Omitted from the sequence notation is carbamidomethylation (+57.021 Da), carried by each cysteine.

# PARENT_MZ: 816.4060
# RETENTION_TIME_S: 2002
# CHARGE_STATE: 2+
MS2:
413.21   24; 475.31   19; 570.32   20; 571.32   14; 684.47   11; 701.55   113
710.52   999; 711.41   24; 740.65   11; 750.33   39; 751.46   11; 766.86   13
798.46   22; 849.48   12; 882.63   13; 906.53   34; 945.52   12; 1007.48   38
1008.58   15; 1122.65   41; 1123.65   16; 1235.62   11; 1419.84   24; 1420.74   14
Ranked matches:
1. VIPSIDTGVCDAQTR, confident
Calculated mass: 1630.7985 Da; Backbone bonds with an ion: 6 of 14; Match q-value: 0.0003; Protein match: Thiol peroxidase (tpx, P80864); Protein positions: 51-65; Species: Bacillus subtilis
Assigned peaks: {"y(4)": 475.31, "y(6)": 750.33, "y(8)": 906.53, "y(9)": 1007.48, "y(10)": 1122.65, "y(13)": 1419.84, "y(13)++": 710.52, "b(9)": 882.63, "y(13)-H2O++": 701.55, "y(6) isotope": 751.46, "y(9) isotope": 1008.58, "y(10) isotope": 1123.65, "y(13) isotope": 1420.74}

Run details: The analysed material came from Bacillus subtilis subsp. subtilis str. 168. Experimental condition: strain: 168 trp+; material: cells (intracellular proteins); extract: Arg-C digest; method: LTQ Orbitrap Elite, CID. Fragmentation | CID. Fragments were measured at unit resolution, so match them within 0.5 m/z.